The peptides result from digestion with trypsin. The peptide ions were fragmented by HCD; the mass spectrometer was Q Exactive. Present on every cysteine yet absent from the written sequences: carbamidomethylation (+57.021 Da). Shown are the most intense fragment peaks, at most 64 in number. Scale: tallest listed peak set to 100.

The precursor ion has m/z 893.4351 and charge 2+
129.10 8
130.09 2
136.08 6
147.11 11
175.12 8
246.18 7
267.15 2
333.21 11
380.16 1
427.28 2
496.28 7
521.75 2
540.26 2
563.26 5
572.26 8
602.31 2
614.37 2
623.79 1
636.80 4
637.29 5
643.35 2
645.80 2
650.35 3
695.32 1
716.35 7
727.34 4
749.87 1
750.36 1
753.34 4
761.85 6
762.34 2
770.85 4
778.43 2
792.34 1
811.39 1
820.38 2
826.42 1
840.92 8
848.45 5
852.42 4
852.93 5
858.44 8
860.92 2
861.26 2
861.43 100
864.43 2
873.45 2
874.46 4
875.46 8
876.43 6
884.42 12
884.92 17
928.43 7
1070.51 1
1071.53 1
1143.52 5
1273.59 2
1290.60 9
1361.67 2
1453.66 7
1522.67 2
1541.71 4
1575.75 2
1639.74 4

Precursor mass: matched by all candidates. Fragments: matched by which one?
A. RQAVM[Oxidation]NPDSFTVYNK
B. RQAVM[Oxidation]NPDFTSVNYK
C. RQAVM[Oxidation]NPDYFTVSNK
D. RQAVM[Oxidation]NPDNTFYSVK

D

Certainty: almost certain, 99%
Matched peaks:
129.10  y1-18
130.09  y1-17
136.08  Y immonium
147.11  y1
246.18  y2
333.21  y3
496.28  y4
521.75  b9(2+)
563.26  b10-18(2+)
572.26  b10(2+)
602.31  b5
636.80  b11-18(2+)
637.29  b11-17(2+)
643.35  y5
645.80  b11(2+)
716.35  b6
727.34  b12(2+)
761.85  b13-18(2+)
762.34  b13-17(2+)
770.85  b13(2+)
811.39  b14-18(2+)
820.38  b14(2+)
858.44  y7
861.43  p-64(2+)
884.42  p-18(2+)
884.92  p-17(2+)
928.43  b8
1070.51  y9
1143.52  b10
1290.60  b11
1453.66  b12
1522.67  b13-18
1639.74  b14